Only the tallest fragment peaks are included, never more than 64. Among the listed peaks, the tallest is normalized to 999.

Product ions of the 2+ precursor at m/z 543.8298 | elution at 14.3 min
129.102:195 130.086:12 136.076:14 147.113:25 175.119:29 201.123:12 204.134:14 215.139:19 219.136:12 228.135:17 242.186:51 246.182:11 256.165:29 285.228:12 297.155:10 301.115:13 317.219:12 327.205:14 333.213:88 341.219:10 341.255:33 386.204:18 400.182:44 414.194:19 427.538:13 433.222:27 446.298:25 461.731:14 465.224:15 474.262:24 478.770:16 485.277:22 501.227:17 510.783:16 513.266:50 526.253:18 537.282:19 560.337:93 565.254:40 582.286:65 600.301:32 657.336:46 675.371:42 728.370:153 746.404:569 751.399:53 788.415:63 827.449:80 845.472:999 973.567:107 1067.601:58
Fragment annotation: 147.113 y1; 246.182 y2; 333.213 y3; 446.298 y4; 560.337 y5; 675.371 y6; 746.404 y7; 845.472 y8; 973.567 y9; 242.186 b2; 341.255 b3; 129.102 y1-H2O; 130.086 y1-NH3; 478.770 y9-NH3²⁺; 201.123 int(IS); 228.135 int(NI); 301.115 int(ADN); 400.182 int(VADN)
Shortlist:
1) LKVADNISVK (0.99)
PTMs: none
Molecular formula: C48H87N13O15
Intensity explained: 69%
Precursor neutral mass: 1085.645 Da
Stretches of unproven order: none

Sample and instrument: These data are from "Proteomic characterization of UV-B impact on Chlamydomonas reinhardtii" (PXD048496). Organism of origin: Chlamydomonas reinhardtii. Sample details: material: cells, membrane-enriched pellet; treatment: control (UV-B blocked); time: 16 h; medium: High Salt Medium. The enzyme used for digestion was trypsin. The instrument in this experiment was Q Exactive HF.